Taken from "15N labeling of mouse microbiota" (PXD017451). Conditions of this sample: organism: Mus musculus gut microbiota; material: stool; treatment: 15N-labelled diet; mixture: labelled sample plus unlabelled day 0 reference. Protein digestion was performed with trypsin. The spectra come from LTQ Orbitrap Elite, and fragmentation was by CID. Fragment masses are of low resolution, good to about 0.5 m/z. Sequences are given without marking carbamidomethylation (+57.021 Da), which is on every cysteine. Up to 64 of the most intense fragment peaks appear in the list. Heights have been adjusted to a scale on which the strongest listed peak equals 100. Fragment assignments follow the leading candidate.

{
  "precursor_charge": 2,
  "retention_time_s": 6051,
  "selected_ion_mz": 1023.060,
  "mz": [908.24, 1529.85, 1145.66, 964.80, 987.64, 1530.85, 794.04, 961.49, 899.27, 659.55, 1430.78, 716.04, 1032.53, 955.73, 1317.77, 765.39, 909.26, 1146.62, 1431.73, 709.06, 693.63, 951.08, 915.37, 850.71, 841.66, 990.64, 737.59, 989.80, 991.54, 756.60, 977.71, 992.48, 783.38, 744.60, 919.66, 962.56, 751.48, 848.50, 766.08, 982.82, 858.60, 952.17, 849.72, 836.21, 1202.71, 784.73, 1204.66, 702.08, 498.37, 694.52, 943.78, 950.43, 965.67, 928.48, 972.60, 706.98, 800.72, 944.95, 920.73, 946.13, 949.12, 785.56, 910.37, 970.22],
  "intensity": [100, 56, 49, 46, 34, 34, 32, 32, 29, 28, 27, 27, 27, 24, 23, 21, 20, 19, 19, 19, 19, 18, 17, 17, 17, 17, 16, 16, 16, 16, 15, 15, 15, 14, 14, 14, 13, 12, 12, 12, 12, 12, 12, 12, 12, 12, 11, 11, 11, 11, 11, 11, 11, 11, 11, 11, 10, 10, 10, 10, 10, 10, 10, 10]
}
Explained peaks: 498.37 y5-H2O | 751.48 b8 | 794.04 b17++ | 848.50 b9 | 908.24 b19++ | 961.49 b10 | 962.56 b10 isotope | 964.80 b20++ | 1032.53 b11 | 1145.66 b12 | 1146.62 b12 isotope | 1202.71 b13 | 1317.77 b14 | 1430.78 b15 | 1431.73 b15 isotope | 1529.85 b16 | 1530.85 b16 isotope
Best candidate: LGASHPMGPLALGDLVGLDIV
ID confidence: 0.99
Chemical formula: C92H153N23O27S
Theoretical neutral mass: 2044.1027 Da
Matched intensity: 43%
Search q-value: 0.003
Stretches of unproven order: L1-G8, L18-D19